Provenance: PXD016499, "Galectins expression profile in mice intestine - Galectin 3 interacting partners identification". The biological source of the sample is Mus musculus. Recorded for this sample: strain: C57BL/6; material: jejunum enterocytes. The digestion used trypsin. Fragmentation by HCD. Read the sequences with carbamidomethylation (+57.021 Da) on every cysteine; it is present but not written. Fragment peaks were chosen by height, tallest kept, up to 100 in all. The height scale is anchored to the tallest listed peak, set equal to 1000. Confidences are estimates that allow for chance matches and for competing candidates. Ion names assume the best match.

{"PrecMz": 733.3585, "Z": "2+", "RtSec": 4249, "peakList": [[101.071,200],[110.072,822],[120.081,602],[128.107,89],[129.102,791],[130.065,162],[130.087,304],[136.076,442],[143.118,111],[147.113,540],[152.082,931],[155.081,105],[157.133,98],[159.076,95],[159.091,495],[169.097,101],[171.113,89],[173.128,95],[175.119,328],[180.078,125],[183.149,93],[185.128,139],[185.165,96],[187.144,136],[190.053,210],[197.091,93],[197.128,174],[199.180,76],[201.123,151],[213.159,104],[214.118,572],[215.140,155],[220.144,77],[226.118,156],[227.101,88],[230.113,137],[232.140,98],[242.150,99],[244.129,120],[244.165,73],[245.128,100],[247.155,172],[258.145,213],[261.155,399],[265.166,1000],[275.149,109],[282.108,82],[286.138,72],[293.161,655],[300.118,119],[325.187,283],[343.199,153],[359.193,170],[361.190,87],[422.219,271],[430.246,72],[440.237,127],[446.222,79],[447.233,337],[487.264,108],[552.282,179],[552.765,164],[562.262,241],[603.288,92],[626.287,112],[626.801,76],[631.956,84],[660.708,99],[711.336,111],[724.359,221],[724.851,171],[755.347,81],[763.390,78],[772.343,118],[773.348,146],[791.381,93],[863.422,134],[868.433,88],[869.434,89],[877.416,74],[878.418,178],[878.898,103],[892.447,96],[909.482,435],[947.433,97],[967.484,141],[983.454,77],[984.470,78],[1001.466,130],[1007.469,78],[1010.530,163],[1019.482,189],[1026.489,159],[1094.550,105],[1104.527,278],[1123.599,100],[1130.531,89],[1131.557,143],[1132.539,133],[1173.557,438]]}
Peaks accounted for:
ion	m/z
H immonium	110.072
F immonium	120.081
y1-H2O	129.102
y1-NH3	130.087
Y immonium	136.076
y1	147.113
a1	152.082
W immonium	159.091
b1	180.078
internal-TI-CO	187.144
internal-TI-H2O	197.128
internal-TI	215.140
y2-NH3	244.129
y2	261.155
a2	265.166
b2-H2O	275.149
b2	293.161
b3-H2O	422.219
y3	447.233
y4	562.262
b4	603.288
p-H2O(2+)	724.359
p-NH3(2+)	724.851
y7	863.422
b8-H2O	1001.466
b8	1019.482
y8	1026.489
y9	1173.557
Rank 1: [Acetyl]-HIFYSTIDWNK (0.80)